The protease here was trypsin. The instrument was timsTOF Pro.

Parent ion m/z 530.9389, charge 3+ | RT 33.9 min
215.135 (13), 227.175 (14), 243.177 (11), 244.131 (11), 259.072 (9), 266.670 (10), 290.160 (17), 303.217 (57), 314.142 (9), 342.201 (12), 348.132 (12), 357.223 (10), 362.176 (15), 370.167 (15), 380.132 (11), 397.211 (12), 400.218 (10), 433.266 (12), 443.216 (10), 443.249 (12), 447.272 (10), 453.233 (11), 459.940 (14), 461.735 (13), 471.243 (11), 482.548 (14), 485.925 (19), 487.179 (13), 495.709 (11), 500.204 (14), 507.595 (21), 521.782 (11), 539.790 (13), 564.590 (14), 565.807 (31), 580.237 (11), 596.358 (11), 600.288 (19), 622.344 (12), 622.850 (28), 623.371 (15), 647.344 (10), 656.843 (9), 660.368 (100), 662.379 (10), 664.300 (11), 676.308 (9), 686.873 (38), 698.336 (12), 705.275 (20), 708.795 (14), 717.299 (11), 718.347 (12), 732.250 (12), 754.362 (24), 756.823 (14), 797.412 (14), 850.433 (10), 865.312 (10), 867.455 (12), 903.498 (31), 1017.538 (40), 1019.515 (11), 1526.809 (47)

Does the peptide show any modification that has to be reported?
Yes. Present: oxidation on M2.

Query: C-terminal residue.
Arginine, i.e. R.

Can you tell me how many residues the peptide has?
13 residues.

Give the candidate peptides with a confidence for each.
AM[Oxidation]EIIDELEVEKR
Assignment confidence: confident, 99%
Also possible: none in contention

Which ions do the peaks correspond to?
660.368 -> y5, 303.217 -> y2, 1017.538 -> y8, 686.873 -> y11²⁺, 565.807 -> y9²⁺, 754.362 -> b7-CH4SO, 342.201 -> internal-IID, 397.211 -> b4-CH4SO, 622.344 -> y10²⁺, 471.243 -> internal-EIID